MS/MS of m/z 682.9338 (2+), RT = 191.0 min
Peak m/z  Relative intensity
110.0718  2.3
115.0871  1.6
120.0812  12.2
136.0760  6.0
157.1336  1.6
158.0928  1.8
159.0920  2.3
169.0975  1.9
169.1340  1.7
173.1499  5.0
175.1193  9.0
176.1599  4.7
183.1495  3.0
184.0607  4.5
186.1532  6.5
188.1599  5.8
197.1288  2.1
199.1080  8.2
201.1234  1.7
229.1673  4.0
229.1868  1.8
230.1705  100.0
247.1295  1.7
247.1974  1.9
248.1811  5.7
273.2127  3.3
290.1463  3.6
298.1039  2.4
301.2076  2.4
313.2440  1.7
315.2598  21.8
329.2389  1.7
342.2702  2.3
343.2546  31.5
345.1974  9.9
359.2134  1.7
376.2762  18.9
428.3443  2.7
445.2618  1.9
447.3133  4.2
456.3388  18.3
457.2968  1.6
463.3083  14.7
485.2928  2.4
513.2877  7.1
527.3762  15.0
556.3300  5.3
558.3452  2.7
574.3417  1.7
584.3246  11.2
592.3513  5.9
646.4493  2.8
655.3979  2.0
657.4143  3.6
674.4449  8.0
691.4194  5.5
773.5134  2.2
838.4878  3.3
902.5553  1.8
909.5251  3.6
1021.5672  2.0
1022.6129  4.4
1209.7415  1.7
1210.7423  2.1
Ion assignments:
376.2762 y1 +K(tmt)
463.3083 y2 +S
592.3513 y3 +E
691.4194 y4 +V
838.4878 y5 +F
909.5251 y6 +A
1022.6129 y7 +L
343.2546 b1 +(tmt)-I
456.3388 b2 +L
527.3762 b3 +A
674.4449 b4 +F
773.5134 b5 +V
902.5553 b6 +E
574.3417 y3-H2O
315.2598 a1
428.3443 a2
646.4493 a4
120.0812 imm F
230.1705 tag ion
Best match: (tmt)-ILAFVESK(tmt) (prob. 0.99)
Modifications: a TMT 6/10/11-plex tag on the N-terminus and a TMT 6/10/11-plex tag on K8
Molecular formula: C59[13C]8H111N11[15N]2O16
Precursor error: +3.6 ppm
Matched intensity: 63%
Bonds covered: 7 of 7
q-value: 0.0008
Observed mass: 1363.853 Da

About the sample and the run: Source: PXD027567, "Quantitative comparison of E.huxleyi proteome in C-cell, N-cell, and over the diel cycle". The sample under study is from Emiliania huxleyi. Proteolysis: trypsin. MS2 spectra: HCD, acquired on Q Exactive HF.